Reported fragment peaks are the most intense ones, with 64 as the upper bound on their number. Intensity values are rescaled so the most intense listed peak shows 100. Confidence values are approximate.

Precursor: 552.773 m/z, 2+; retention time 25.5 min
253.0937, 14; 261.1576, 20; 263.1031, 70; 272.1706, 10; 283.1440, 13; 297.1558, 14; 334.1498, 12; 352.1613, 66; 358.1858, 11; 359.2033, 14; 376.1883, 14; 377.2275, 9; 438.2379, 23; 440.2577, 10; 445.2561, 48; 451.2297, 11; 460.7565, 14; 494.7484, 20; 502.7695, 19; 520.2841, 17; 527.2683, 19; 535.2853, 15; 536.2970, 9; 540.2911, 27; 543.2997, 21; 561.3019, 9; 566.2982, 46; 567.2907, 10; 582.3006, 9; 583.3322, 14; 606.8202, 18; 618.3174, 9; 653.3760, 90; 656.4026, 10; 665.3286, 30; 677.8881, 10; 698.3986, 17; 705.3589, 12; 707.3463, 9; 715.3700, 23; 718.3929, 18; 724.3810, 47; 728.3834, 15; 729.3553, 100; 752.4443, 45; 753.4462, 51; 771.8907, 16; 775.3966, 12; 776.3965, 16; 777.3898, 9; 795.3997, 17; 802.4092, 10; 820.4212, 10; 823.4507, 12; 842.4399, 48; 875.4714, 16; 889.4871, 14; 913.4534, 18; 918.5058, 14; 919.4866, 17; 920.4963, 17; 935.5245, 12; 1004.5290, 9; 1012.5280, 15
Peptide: DFIYGTFNK [near certain, 98%]
Modifications: none; Chemical formula: C53H73N11O15; Intensity explained: 21%; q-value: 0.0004; Organism: Myxococcus xanthus; Observed mass: 1103.531 Da
Annotation:
261.16	y2
263.10	b2
376.19	b3
566.30	y5
729.36	y6
842.44	y7

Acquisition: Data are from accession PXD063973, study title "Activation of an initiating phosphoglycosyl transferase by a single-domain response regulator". The sample originates from Myxococcus xanthus DK 1622. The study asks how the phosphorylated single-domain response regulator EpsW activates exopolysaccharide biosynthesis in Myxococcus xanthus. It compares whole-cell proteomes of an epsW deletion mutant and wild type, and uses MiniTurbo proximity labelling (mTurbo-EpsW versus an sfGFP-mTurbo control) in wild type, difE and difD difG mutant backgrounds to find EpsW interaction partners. Sample conditions: strain: DK1622 background; material: cells. enzyme=trypsin. The measurements used Orbitrap Exploris 480 as the mass spectrometer and HCD for fragmentation.